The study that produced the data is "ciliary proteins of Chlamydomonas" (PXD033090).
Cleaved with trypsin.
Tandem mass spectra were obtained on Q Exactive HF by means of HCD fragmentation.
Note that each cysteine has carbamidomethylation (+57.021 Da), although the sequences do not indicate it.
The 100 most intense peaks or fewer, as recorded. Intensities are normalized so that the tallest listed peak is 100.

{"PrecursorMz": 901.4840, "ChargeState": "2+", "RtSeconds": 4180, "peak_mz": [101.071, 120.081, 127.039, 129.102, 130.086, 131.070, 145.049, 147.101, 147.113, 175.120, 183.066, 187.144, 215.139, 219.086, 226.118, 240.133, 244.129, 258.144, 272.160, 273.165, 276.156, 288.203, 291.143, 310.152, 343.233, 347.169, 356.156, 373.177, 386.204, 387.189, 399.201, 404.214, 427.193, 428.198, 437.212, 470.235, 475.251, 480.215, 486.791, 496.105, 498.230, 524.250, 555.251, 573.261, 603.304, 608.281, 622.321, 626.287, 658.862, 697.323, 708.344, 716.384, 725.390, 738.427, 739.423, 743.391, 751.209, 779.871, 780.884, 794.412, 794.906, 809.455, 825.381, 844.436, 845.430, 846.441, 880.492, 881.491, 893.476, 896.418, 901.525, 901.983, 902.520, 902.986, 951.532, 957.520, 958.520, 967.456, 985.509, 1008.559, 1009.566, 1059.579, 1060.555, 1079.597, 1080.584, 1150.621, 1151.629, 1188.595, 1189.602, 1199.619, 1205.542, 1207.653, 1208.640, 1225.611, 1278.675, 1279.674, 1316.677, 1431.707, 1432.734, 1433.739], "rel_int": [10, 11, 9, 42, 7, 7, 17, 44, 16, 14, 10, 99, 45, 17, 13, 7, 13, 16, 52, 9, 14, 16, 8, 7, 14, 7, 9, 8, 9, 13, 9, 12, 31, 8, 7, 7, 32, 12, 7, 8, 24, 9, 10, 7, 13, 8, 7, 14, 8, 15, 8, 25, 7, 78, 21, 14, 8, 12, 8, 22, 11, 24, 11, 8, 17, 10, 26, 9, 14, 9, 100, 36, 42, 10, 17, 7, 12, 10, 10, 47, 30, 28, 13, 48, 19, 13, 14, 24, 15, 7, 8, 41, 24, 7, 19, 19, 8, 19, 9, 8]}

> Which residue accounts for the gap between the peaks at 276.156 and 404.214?
The gap comes to 128.058. The residue that fits is glutamine (Q), residue mass 128.059.

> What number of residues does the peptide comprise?
A total of 16 residues.

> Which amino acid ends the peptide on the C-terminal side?
K, lysine.

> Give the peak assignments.
y1 +K (147.113) | y2 +E (276.156) | y3 +Q (404.214) | y4 +A (475.251) | y5 +Q (603.304) | y6 +L (716.384) | y7 +E (845.430) | y8 +L (958.520) | y9 +T (1059.579) | y10 +E (1188.595) | y11 +K (1316.677) | y11(2+) (658.862) | y12 +D (1431.707) | y14(2+) +GV (794.412) | b2 +TI (215.139) | b3 +G (272.160) | b7 (743.391) | b8 +T (844.436) | b9 +L (957.520) | y1-18 (129.102) | y1-17 (130.086) | y2-18 (258.144) | y3-18 (386.204) | y3-17 (387.189) | b7-18 (725.390) | a2 (187.144) | imm Q (101.071) | b3+i (273.165) | y14(2+)+i (794.906) | y7+i (846.441) | y10+i (1189.602)

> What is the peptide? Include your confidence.
TIGVDKETLELQAQEK, 99%

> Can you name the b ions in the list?
b2, b3, b7, b8 and b9.

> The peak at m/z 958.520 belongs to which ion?
That peak, m/z 958.520, is y8: the last 8 residues (LELQAQEK), charge 1+.